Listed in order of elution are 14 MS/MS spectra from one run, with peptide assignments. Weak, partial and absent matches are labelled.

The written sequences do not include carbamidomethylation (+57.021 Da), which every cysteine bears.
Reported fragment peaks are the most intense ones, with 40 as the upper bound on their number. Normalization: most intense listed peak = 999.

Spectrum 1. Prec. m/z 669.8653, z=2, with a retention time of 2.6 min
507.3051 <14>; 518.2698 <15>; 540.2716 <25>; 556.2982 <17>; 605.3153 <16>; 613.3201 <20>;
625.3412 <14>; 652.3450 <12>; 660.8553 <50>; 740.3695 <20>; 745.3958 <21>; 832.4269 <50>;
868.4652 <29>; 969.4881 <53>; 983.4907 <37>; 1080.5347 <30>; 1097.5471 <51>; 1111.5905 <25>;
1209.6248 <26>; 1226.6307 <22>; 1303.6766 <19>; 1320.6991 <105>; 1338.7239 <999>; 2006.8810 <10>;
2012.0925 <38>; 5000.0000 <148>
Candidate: KIQHSNLANASR (confidence 90%)
Mods: none | Bonds covered: 5 of 11
Peaks accounted for:
507.31  b4
518.27  y5
540.27  y10-H2O++
660.86  p-H2O++
745.40  y7
832.43  y8
969.49  y9
1097.55  y10
1338.72  p

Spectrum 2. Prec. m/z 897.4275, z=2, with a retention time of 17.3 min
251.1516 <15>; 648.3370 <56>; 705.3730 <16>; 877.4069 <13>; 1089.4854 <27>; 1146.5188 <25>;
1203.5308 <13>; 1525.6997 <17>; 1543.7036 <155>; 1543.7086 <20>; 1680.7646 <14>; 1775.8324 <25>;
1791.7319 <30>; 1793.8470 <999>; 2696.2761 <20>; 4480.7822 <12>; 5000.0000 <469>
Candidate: LHPDKNPDNDPEQFK (confidence 90%)
Mods: none | Bonds covered: 6 of 14
Peaks accounted for:
251.15  b2
648.34  y5
705.37  b6
877.41  y7
1089.49  y9
1146.52  b10
1203.53  y10
1525.70  y13-H2O
1543.70  y13
1680.76  y14
1793.85  p

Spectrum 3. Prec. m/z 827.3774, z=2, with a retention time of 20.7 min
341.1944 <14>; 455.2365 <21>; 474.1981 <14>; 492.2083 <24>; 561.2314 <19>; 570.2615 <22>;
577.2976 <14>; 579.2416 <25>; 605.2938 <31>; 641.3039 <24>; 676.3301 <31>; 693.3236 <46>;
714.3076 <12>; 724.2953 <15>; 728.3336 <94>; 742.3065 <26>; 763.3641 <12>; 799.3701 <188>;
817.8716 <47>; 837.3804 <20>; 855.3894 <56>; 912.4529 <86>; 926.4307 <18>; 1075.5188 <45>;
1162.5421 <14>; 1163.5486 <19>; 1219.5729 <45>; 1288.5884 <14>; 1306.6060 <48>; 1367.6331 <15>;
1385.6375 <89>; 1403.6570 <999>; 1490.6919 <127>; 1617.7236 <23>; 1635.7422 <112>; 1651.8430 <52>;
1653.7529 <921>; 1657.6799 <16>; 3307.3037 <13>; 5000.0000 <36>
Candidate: YSPSGSYIASADNHGK (confidence 99%)
Mods: none | Bonds covered: 13 of 15
Peaks accounted for:
341.19  y3
455.24  y4
474.20  b5-H2O
492.21  b5
561.23  b6-H2O
570.26  y5
579.24  b6
605.29  internal-PSGSYI
641.30  y6
693.32  y14-H2O++
714.31  a7
724.30  b7-H2O
728.33  y7
742.31  b7
799.37  y8
837.38  b8-H2O
855.39  b8
912.45  y9
926.43  b9
1075.52  y10
1162.54  y11
1163.55  y11 iso1
1219.57  y12
1288.59  y13-H2O
1306.61  y13
1385.64  y14-H2O
1403.66  y14
1490.69  y15
1653.75  p

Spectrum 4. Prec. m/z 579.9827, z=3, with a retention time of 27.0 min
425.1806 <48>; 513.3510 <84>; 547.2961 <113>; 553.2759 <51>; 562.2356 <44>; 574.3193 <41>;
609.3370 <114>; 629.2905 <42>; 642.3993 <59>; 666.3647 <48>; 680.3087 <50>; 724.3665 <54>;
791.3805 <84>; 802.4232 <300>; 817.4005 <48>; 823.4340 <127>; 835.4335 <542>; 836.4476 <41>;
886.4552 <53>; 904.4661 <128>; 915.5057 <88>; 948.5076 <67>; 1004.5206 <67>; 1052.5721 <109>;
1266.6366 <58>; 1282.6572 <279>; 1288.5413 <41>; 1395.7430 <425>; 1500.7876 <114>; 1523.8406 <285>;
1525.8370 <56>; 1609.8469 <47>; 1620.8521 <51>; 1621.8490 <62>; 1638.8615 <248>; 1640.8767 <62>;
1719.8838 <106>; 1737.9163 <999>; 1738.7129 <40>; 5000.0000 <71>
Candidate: VDKITEHLCEPLRK (confidence 99%)
Mods: only the fixed ones | Bonds covered: 9 of 13
Peaks accounted for:
513.35  y4
642.40  y5
802.42  y6
823.43  b7
915.51  y7
1052.57  y8
1282.66  y10
1395.74  y11
1523.84  y12
1620.85  y13-H2O
1621.85  y13-NH3
1638.86  y13

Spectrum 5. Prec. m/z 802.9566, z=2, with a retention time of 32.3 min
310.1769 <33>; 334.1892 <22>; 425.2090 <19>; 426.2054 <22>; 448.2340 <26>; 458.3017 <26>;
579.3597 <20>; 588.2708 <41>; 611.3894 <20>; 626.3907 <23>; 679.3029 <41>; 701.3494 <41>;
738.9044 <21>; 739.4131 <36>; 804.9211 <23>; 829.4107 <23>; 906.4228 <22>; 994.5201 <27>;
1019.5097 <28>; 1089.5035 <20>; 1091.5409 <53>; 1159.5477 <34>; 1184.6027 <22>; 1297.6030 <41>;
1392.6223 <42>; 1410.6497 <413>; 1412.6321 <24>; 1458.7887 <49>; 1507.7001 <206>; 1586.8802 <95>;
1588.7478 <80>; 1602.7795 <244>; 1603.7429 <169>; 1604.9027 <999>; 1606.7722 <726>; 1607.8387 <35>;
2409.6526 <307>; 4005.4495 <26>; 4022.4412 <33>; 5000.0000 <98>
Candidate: KQQLLENEFSLKK (confidence 90%)
Mods: none | Bonds covered: 3 of 12
Peaks accounted for:
458.30  y4-NH3
611.39  b5
738.90  y12++
994.52  y8
1458.79  b12
1604.90  p
Probable co-eluting peptide: VPHNACVQIYDYK, charge 2, m/z 803.89; its peaks: y2 310.18, b3 334.19, y4 588.27, b6 679.30, y5 701.35, y6 829.41, b8 906.42, b9 1019.51, y9 1159.55, b11 1297.60, y11 1410.65, y12 1507.70

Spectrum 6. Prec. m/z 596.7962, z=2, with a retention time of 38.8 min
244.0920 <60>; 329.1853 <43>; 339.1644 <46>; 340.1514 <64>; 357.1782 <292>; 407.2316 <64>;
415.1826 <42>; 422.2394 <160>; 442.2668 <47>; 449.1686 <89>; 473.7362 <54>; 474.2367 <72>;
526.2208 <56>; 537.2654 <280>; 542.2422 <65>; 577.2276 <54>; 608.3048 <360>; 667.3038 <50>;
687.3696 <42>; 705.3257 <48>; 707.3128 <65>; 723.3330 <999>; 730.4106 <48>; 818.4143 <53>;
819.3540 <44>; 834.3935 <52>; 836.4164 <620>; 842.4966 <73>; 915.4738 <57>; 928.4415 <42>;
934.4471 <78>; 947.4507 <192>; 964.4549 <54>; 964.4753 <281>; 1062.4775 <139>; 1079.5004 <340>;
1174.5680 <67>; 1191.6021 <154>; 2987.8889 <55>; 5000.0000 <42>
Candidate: LDQIDADFQK (confidence 99%)
Mods: none | Bonds covered: 7 of 9
Peaks accounted for:
244.09  internal-DQ
329.19  a3
339.16  b3-H2O
340.15  b3-NH3
357.18  b3
415.18  internal-IDAD
422.24  y3
449.17  internal-DADF
473.74  y8-H2O++
537.27  y4
608.30  y5
705.33  y6-H2O
723.33  y6
818.41  y7-H2O
836.42  y7
947.45  y8-NH3
964.48  y8
1062.48  y9-NH3
1079.50  y9

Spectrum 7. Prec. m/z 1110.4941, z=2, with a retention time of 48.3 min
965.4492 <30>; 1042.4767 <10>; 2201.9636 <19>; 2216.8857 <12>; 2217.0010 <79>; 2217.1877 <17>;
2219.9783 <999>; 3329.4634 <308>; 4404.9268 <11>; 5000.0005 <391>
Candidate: HYGYQLYQSDPSGNYGGWK (confidence 60%) or none of these (confidence 40%)
Peaks accounted for:
965.45  y9
2219.98  p

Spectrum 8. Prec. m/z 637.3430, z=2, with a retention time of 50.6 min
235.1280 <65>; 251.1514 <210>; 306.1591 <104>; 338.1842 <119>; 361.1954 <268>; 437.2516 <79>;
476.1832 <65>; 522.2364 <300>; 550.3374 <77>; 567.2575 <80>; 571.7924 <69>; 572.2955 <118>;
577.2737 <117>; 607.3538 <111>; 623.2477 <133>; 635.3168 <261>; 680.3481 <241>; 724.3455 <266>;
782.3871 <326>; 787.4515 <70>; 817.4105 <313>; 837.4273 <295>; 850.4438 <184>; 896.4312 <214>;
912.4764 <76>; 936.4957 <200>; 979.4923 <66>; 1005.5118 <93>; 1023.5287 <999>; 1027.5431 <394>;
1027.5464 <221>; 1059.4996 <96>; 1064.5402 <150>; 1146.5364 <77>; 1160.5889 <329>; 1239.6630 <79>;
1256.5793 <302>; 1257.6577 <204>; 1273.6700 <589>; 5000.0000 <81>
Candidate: IHSVIFTDWR (confidence 99%)
Mods: none | Bonds covered: 7 of 9 | Source protein: Golgi apparatus protein 1 (XAT740_LOCUS28082, A0A815CM60)
Peaks accounted for:
251.15  b2
338.18  b3
361.20  y2
437.25  b4
550.34  b5
571.79  y9-H2O++
577.27  y4
724.35  y5
837.43  y6
936.50  y7
1005.51  y8-H2O
1023.53  y8
1160.59  y9
1273.67  p

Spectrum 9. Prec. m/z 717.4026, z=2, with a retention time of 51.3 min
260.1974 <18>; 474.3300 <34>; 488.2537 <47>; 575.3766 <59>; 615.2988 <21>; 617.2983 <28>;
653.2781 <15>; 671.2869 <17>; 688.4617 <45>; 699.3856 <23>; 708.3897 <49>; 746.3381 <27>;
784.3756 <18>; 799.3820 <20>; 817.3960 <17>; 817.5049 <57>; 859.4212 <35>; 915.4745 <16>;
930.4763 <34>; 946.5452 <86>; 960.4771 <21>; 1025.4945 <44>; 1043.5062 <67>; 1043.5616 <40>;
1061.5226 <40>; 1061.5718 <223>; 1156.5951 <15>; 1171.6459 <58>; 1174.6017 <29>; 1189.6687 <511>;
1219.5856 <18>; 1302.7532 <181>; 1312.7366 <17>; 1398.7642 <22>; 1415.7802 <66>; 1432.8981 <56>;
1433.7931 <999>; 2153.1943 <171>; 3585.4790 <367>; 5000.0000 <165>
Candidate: MLKDEELTTLIK (confidence 99%)
Mods: none | Bonds covered: 10 of 11
Peaks accounted for:
260.20  y2
474.33  y4
488.25  b4
575.38  y5
617.30  b5
688.46  y6
708.39  p-H2O++
746.34  b6
817.50  y7
859.42  b7
946.55  y8
960.48  b8
1043.51  b9-H2O
1043.56  y9-H2O
1061.52  b9
1061.57  y9
1156.60  b10-H2O
1171.65  y10-H2O
1174.60  b10
1189.67  y10
1302.75  y11
1433.79  p

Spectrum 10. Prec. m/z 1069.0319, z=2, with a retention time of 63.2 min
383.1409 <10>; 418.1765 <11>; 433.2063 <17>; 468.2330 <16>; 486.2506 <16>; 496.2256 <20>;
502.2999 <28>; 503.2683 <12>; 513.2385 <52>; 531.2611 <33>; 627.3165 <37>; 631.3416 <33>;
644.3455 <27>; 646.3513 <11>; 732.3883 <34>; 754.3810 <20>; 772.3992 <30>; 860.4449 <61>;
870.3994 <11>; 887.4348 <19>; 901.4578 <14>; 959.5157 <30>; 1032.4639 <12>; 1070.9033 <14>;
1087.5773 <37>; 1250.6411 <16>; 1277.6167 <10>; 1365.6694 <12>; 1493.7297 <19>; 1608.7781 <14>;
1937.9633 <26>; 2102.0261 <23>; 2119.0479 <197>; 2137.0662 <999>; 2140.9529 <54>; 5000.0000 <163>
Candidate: QAMSILQDYQVQTEQNIK (confidence 99%)
Mods: none | Bonds covered: 12 of 17
Peaks accounted for:
418.18  b4
502.30  y4
503.27  a5
531.26  b5
627.32  b6-NH3
631.34  y5
644.35  b6
732.39  y6
772.40  b7
860.44  y7
870.40  b8-NH3
887.43  b8
959.52  y8
1087.58  y9
1250.64  y10
1277.62  b11
1365.67  y11
1493.73  y12
1937.96  y16
2137.07  p

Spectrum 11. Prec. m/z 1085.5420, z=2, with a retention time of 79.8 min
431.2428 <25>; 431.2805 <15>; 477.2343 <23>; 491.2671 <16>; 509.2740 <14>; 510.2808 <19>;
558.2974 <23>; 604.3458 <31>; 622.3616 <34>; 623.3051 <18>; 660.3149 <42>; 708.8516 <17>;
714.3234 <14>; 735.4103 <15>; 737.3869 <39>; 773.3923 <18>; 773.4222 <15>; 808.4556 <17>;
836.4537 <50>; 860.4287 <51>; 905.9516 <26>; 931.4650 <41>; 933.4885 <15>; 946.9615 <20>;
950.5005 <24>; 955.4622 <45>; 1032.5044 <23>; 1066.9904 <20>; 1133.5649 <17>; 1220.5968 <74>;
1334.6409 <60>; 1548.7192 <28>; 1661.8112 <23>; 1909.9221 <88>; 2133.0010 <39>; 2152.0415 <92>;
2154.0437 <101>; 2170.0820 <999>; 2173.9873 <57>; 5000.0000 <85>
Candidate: FLTFLDVNSTTASLNDFHK (confidence 99%)
Mods: none | Bonds covered: 13 of 18
Peaks accounted for:
431.24  y3
477.23  internal-TFLD
491.27  b4-H2O
509.27  b4
604.35  b5-H2O
622.36  b5
660.31  y5
708.85  y13-NH3++
737.39  b6
773.39  y6
808.46  a7
836.45  b7
860.43  y7
931.47  y8
933.49  b8-NH3
946.96  y17-NH3++
950.50  b8
955.46  y17++
1032.50  y9
1133.56  y10
1220.60  y11
1334.64  y12
1548.72  y14
1661.81  y15
1909.92  y17
2170.08  p

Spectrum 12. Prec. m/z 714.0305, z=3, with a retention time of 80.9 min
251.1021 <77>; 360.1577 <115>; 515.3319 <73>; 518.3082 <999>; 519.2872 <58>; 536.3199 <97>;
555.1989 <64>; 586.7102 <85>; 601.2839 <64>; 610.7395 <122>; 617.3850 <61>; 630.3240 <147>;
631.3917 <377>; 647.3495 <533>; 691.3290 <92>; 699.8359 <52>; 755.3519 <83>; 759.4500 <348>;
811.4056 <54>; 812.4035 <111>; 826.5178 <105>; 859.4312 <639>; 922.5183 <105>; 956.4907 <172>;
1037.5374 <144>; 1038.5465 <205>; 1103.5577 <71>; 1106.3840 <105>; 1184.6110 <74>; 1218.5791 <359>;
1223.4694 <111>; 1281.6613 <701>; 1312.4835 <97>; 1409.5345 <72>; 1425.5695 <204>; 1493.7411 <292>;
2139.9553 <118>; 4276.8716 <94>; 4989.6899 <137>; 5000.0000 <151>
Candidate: KGGYLQPDPFDYQLPFVR (confidence 99%)
Mods: none | Bonds covered: 9 of 17
Peaks accounted for:
360.16  internal-DPF
518.31  y4
519.29  b5
601.28  b11-NH3++
630.32  b6-NH3
631.39  y5
647.35  b6
691.33  b12++
755.35  b13++
759.45  y6
811.41  y13++
859.43  b8
922.52  y7
956.49  b9
1037.54  y8
1103.56  b10
1184.61  y9
1218.58  b11
1281.66  y10
1493.74  y12

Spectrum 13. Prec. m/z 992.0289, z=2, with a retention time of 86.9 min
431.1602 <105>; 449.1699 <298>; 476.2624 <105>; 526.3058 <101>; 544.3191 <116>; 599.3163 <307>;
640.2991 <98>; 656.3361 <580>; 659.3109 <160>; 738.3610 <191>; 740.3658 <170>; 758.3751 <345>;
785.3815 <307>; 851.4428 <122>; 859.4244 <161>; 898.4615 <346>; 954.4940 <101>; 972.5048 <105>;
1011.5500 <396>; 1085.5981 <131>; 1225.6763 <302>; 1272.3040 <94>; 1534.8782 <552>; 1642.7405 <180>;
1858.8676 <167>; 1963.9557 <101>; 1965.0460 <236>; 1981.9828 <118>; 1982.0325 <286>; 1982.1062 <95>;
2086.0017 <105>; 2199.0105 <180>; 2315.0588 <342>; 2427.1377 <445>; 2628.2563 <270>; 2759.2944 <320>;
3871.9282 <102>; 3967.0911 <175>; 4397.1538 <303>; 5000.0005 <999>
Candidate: SEMTPLVTILIEGPPNSGK (confidence 99%)
Mods: none | Bonds covered: 9 of 18
Peaks accounted for:
431.16  b4-H2O
449.17  b4
599.32  y6
656.34  y7
659.31  b6
740.37  b7-H2O
758.38  b7
785.38  y8
859.42  b8
898.46  y9
954.49  b9-H2O
972.50  b9
1011.55  y10
1085.60  b10
1225.68  y12
1534.88  y15

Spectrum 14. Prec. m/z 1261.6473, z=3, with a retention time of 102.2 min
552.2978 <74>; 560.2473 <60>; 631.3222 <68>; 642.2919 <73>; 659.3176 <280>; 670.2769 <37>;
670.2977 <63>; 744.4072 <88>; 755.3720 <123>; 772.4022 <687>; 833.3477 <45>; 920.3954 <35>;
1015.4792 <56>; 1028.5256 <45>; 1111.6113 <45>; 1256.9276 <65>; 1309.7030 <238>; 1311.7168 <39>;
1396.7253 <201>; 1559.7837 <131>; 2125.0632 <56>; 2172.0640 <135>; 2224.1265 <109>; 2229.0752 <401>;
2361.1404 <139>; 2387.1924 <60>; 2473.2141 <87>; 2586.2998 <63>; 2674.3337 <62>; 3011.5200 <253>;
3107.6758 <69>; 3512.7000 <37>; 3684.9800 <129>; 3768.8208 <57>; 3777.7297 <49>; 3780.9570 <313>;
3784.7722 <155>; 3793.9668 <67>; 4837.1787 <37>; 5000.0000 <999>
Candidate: NVMASGVIPQLSLIMGPCAGGAVYSPALTDFIFMVR (confidence 90%)
Mods: only the fixed ones | Bonds covered: 13 of 35
Peaks accounted for:
552.30  y4
560.25  b6
631.32  a7
642.29  b7-NH3
659.32  b7
744.41  a8
755.37  b8-NH3
772.40  b8
1028.53  y8
1309.70  y11
1396.73  y12
1559.78  y13
2125.06  b22
2172.06  y20
2224.13  b23
2229.08  y21
2387.19  b24
2473.21  y23
2586.30  y24
3011.52  y28

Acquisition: In terms of species, the sample is from Adineta vaga. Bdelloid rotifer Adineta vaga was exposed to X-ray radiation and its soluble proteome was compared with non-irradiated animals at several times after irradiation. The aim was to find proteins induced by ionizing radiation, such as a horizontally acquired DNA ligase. The proteins were cleaved with trypsin. Instrument of acquisition: timsTOF Pro.